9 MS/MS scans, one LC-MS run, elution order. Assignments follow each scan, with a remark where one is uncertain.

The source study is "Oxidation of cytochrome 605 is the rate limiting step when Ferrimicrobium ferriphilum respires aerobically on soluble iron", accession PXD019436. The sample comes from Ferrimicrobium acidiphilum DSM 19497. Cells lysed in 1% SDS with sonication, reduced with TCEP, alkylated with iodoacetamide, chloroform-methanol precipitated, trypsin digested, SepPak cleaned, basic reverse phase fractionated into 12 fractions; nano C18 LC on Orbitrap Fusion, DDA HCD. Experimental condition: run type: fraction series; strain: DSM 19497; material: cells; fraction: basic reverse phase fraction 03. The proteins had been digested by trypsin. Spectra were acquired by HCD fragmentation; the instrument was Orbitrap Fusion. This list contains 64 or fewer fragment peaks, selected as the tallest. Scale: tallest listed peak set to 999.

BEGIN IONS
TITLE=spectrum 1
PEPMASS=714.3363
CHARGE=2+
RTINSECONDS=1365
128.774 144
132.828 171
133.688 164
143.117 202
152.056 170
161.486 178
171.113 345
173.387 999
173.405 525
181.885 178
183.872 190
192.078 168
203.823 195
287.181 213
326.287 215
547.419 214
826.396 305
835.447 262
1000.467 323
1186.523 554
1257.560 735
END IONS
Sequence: AVAGESSFNTTTDK (good, 90%)
Mass error: +0.3 ppm
Intensity explained: 38%
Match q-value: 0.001
Source protein: Receptor family ligand binding region (FEAC_17160, A0A0D8FU55)
Location: 137-150
Observed mass: 1426.658 Da
Labelled peaks:
826.396  y7
1000.467  y9 +SS
1186.523  y11 +GE
1257.560  y12 +A
171.113  b2 +AV
143.117  a2

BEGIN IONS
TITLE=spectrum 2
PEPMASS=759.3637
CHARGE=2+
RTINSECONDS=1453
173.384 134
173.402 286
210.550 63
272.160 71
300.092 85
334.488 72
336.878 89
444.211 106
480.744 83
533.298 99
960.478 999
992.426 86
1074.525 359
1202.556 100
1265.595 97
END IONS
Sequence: SDLGANPTNDGSTIR (good, 90%)
Mass error: +0.7 ppm
Intensity explained: 60%
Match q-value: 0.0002
Source protein: Ribosome-recycling factor (frr, A0A0D8FWE9)
Location: 90-104
Observed mass: 1516.713 Da
Labelled peaks:
533.298  y5
960.478  y9
480.744  y9++
1074.525  y10 +N
444.211  b5

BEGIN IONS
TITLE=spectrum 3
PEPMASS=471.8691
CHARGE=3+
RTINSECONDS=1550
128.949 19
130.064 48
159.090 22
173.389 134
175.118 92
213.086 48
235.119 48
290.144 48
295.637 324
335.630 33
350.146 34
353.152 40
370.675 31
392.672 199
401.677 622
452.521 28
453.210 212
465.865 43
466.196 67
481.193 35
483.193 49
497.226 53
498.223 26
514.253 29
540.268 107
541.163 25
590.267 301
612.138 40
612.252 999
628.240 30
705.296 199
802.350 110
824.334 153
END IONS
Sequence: RN[Ammonia-loss]GWDPDHYDR (fair, 65%)
Observed mass: 1412.585 Da
Labelled peaks:
175.118  y1 +R
290.144  y2 +D
453.210  y3 +Y
590.267  y4 +H
295.637  y4++
705.296  y5 +D
353.152  y5++
802.350  y6 +P
401.677  y6++
497.226  b4
612.252  b5 +D
824.334  b7 +PD
481.193  b8++ +H
392.672  y6-H2O++
465.865  p-H2O+++
466.196  p-NH3+++
213.086  DP internal
350.146  PDH internal
628.240  PDHYD internal
159.090  Imm-W

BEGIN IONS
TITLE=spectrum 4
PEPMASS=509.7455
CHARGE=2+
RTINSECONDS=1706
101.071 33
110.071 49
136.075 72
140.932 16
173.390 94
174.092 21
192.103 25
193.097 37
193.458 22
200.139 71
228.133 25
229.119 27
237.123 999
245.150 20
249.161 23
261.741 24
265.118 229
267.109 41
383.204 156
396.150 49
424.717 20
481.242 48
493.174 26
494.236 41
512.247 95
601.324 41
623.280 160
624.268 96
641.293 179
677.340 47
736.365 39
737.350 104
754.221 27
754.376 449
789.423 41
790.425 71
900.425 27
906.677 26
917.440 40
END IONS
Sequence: TYLEEHNL (firm, 99%)
Mass error: -0.3 ppm
Intensity explained: 79%
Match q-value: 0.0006
Source protein: Isoleucine--tRNA ligase (ileS, A0A0D8FWJ5)
Location: 397-404
Observed mass: 1017.476 Da
Labelled peaks:
383.204  y3 +HNL
512.247  y4 +E
641.293  y5 +E
754.376  y6 +L
917.440  y7 +Y
265.118  b2 +TY
228.133  y2-H2O
229.119  y2-NH3
494.236  y4-H2O
623.280  y5-H2O
624.268  y5-NH3
736.365  y6-H2O
737.350  y6-NH3
237.123  a2
267.109  EH internal
396.150  EEH internal
110.071  Imm-H
136.075  Imm-Y

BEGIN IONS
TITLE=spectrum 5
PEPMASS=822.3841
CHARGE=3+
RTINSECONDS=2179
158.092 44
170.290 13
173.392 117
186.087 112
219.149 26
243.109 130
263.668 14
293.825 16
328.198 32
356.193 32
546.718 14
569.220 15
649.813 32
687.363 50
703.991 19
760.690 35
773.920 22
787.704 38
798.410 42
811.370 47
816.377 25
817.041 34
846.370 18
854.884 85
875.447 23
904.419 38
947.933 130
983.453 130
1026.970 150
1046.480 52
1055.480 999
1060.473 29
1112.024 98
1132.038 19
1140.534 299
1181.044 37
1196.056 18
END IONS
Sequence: NAGIGSASVSCFSGDRCM[Oxidation]AILFSR (good, 90%)
Mass error: +0.3 ppm
Intensity explained: 81%
Source protein: Outer membrane protein assembly factor BamB (FEAC_29150, A0A0D8FPZ5)
Location: 106-129
Observed mass: 2464.130 Da
Labelled peaks:
811.370  y14++
854.884  y15++ +S
904.419  y16++ +V
947.933  y17++ +S
983.453  y18++ +A
1026.970  y19++ +S
1055.480  y20++ +G
1112.024  y21++ +I
1140.534  y22++ +G
760.690  y22+++
186.087  b2 +NA
243.109  b3 +G
356.193  b4 +I
846.370  y15-NH3++
1046.480  y20-H2O++
158.092  a2
328.198  a4
816.377  p-H2O+++

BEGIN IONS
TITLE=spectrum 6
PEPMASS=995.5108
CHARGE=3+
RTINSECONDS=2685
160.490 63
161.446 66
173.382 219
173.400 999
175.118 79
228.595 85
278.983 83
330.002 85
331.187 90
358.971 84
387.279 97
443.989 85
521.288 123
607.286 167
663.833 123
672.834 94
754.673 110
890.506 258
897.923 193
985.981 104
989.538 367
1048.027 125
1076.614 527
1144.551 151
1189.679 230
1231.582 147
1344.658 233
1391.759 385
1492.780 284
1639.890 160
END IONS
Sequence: LQEM[Oxidation]RPGQSTSLFTSDLSVNEFLLVR via the M+1 peak (tentative, 55%) or LQEMRP[Oxidation]GQSTSLFTSDLSVNEFLLVR via the M+1 peak (speculative, 35%)
Too few site-determining ions to place the modification firmly.
Source protein: Heavy metal-binding domain-containing protein (FEAC_28580, A0A0D8FQK1)
Location: 21-46
Observed mass: 2983.511 Da (M+1 peak)
Labelled peaks for the leading candidate:
175.118  y1 +R
387.279  y3 +LV
890.506  y7
1076.614  y9 +SV
1189.679  y10 +L
1391.759  y12 +SD
1492.780  y13 +T
1639.890  y14 +F
1144.551  b10
1231.582  b11 +S
1344.658  b12 +L
672.834  b12++
897.923  b16++
607.286  b11-H2O++
663.833  b12-H2O++

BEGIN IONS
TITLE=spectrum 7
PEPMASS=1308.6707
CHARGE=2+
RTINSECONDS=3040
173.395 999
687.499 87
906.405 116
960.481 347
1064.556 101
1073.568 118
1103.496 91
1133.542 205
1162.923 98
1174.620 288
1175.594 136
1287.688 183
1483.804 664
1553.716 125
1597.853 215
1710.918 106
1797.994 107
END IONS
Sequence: VFQDPMTSLNPVLTIGDQIAETAR (good, 90%)
Mass error: +0.1 ppm
Intensity explained: 59%
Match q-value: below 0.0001
Source protein: Glutathione import ATP-binding protein GsiA (gsiA2, A0A0D8FYC1)
Location: 94-117
Observed mass: 2615.327 Da
Labelled peaks:
960.481  y9
1073.568  y10 +I
1174.620  y11 +T
1287.688  y12 +L
1483.804  y14 +PV
1597.853  y15 +N
1710.918  y16 +L
1797.994  y17 +S
906.405  b8
1133.542  b10 +LN

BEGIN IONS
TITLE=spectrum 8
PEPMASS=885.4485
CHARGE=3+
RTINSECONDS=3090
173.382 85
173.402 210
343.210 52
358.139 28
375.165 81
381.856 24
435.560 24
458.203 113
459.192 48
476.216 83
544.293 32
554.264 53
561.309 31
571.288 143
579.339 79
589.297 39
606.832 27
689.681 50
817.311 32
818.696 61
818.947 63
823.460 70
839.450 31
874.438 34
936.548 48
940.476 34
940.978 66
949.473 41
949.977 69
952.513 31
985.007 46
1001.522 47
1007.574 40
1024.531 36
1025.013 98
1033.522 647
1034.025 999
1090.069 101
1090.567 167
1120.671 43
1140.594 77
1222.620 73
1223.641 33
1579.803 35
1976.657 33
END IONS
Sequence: NPYTLPATW[Dioxidation]DDDLLAILMHVRPA (fair, 80%)
Observed mass: 2653.324 Da
Labelled peaks:
343.210  y3 +RPA
579.339  y5 +HV
823.460  y7 +LM
936.548  y8 +I
1007.574  y9 +A
1120.671  y10 +L
949.473  y16++
985.007  y17++ +A
1033.522  y18++ +P
1090.069  y19++ +L
1140.594  y20++ +T
375.165  b3 +NPY
476.216  b4 +T
589.297  b5 +L
940.476  y16-H2O++
940.978  y16-NH3++
1024.531  y18-H2O++
1025.013  y18-NH3++
358.139  b3-NH3
458.203  b4-H2O
459.192  b4-NH3
571.288  b5-H2O
949.977  y16++ iso1
1034.025  y18++ iso1
1090.567  y19++ iso1

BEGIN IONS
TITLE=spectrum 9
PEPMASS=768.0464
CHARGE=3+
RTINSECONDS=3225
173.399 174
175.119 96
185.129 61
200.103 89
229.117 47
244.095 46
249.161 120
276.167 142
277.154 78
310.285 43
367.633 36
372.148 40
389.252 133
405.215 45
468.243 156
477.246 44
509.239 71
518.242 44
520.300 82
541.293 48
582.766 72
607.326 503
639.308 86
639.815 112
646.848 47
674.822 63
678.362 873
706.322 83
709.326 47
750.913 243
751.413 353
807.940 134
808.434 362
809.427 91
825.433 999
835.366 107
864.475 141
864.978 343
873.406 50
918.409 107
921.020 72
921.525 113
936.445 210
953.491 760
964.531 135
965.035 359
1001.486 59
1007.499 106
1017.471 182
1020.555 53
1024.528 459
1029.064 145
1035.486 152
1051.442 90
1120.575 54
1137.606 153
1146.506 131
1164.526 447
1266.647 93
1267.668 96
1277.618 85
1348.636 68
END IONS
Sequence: IYQDWETVELAQFASMITR via the M+1 peak (firm, 99%)
Intensity explained: 62%
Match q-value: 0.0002
Source protein: MarR family protein (FEAC_18720, A0A0D8FSY4)
Location: 126-144
Observed mass: 2301.117 Da (M+1 peak)
Labelled peaks:
175.119  y1 +R
276.167  y2 +T
389.252  y3 +I
607.326  y5 +SM
678.362  y6 +A
825.433  y7 +F
953.491  y8 +Q
477.246  y8++
1024.528  y9 +A
1137.606  y10 +L
1266.647  y11 +E
277.154  b2 +IY
405.215  b3 +Q
706.322  b5 +DW
835.366  b6 +E
1035.486  b8 +TV
1164.526  b9 +E
1277.618  b10 +L
1348.636  b11 +A
468.243  y8-H2O++
1007.499  y9-NH3
1120.575  y10-NH3
918.409  b7-H2O
1017.471  b8-H2O
1146.506  b9-H2O
249.161  a2
185.129  LA internal
200.103  AQ internal
229.117  VE internal
244.095  QD internal